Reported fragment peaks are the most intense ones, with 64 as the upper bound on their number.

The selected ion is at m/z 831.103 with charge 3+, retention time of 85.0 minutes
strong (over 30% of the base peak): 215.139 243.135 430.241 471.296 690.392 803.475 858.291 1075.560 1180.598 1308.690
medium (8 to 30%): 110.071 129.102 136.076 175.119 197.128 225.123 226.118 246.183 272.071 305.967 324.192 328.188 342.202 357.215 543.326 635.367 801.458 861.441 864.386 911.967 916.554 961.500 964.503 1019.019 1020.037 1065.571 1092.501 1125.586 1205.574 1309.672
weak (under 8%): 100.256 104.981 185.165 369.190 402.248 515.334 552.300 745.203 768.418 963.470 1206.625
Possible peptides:
#1 ELVLDVTGENIKDTYTNAIQVR | very strong
Elemental formula: C108H179N29O38 | Monoisotopic mass: 2490.2966 Da | Protein's organism: Clostridioides difficile | Observed mass: 2490.287 Da | Order not fixed by the main ion series: E1-L2, G8-E9, N10-I11, T14-Y15, T16-A18, Q20-V21
Fragment ions:
- 136.076: imm Y
- 175.119: y1+
- 215.139: a2+
- 225.123: b2-H2O+
- 243.135: b2+
- 324.192: b3-H2O+
- 328.188: internal VLD
- 342.202: b3+
- 357.215: internal IKD
- 402.248: y3+
- 515.334: y4+
- 552.300: b5-H2O+
- 768.418: y13++
- 801.458: y7+
- 861.441: y15++
- 911.967: y16++
- 961.500: y17++
- 1019.019: y18++
- 1065.571: y9+
- 1075.560: y19++
- 1180.598: y10+
- 1308.690: y11+

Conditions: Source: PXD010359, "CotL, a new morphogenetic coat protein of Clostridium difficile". Taxonomy: Clostridioides difficile 630. Peptides were produced with trypsin as the protease. For these measurements the instrument was Q Exactive HF and fragmentation was done by HCD.